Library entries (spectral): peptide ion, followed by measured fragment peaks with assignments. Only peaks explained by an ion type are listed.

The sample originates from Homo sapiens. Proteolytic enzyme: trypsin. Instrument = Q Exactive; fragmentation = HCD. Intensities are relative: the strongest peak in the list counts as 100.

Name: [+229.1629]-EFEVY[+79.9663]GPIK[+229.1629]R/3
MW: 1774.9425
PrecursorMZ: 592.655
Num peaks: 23
102.055 100 immonium E
112.087 14 immonium R-NH3
120.081 40 immonium F
136.076 32 immonium Y
175.119 63 y1
216.042 70 immonium Y(ph)
230.170 80 tag ion
331.218 8 a1
359.213 28 b1
363.248 8 y4-NH3(2+)
371.760 9 y4(2+)
506.281 13 b2
515.351 10 y2-NH3
521.787 9 y6(2+)
559.996 16 p-H3PO4(3+)
586.652 15 p-H2O(3+)
607.328 13 a3
635.322 65 b3
709.373 35 y9(2+)
734.390 27 b4
799.523 10 y5
977.419 12 b5
1034.440 26 b6
Confidence: 99%

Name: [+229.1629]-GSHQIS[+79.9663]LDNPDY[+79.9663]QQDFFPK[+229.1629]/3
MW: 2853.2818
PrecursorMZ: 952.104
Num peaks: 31
101.071 5 immonium Q
110.072 3 immonium H
120.081 10 immonium F
185.092 4 int PD-CO
213.087 13 int PD
216.042 5 immonium Y(ph)
230.171 24 tag ion
320.174 9 b4(2+)
372.097 3 int Y[+79.9663]Q
374.223 13 b2
376.274 20 y1
411.226 5 b6-H3PO4(2+)
456.116 13 int PDY[+79.9663]
473.329 100 y2
483.288 4 a3
511.283 28 b3
525.283 4 b8-H3PO4(2+)
582.303 12 b9-H3PO4(2+)
584.177 7 int PDY[+79.9663]Q
611.346 9 a4
620.396 16 y3
639.342 25 b4
688.342 3 b11-H3PO4(2+)
752.423 5 b5
767.463 13 y4
882.492 4 y5
934.530 4 b7-H3PO4
993.528 3 y6-NH3
1010.544 4 y6
1049.556 9 b8-H3PO4
1163.591 13 b9-H3PO4
Confidence: 99%